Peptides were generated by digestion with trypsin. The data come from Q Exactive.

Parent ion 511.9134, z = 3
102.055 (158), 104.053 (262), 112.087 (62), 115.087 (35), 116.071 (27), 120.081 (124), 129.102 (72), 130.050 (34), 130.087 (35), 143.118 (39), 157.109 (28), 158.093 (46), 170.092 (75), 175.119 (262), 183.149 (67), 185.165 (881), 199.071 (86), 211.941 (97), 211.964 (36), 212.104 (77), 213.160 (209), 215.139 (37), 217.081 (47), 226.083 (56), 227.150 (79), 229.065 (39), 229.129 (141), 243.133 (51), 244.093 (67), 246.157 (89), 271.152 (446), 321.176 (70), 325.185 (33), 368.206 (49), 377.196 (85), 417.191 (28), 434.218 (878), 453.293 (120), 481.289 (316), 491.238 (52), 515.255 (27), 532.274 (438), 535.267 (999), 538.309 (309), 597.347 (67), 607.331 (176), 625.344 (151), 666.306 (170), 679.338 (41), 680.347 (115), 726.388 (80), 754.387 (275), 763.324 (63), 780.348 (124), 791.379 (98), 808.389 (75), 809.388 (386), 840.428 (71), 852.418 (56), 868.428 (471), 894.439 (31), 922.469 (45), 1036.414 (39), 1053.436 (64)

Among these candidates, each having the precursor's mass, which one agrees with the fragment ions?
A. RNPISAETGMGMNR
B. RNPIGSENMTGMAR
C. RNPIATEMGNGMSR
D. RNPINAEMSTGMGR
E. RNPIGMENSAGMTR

B, i.e. RNPIGSENMTGMAR.

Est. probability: 0.99
Fragment ions: {"imm(E)": 102.06, "imm(M)": 104.05, "imm(R-NH3)": 112.09, "y1-H2O": 157.11, "y1-NH3": 158.09, "y1": 175.12, "internal SE-H2O": 199.07, "internal NP": 212.10, "internal SE": 217.08, "internal EN-H2O": 226.08, "y2-NH3": 229.13, "internal EN": 244.09, "y2": 246.16, "b2": 271.15, "internal NPI": 325.19, "b3": 368.21, "y3": 377.20, "y4-NH3": 417.19, "y4": 434.22, "a4": 453.29, "b4": 481.29, "y5": 535.27, "b5": 538.31, "a6": 597.35, "b6-H2O": 607.33, "b6": 625.34, "y6": 666.31, "a7": 726.39, "b7": 754.39, "y7-NH3": 763.32, "y7": 780.35, "a8": 840.43, "b8": 868.43, "y10-NH3": 1036.41, "y10": 1053.44}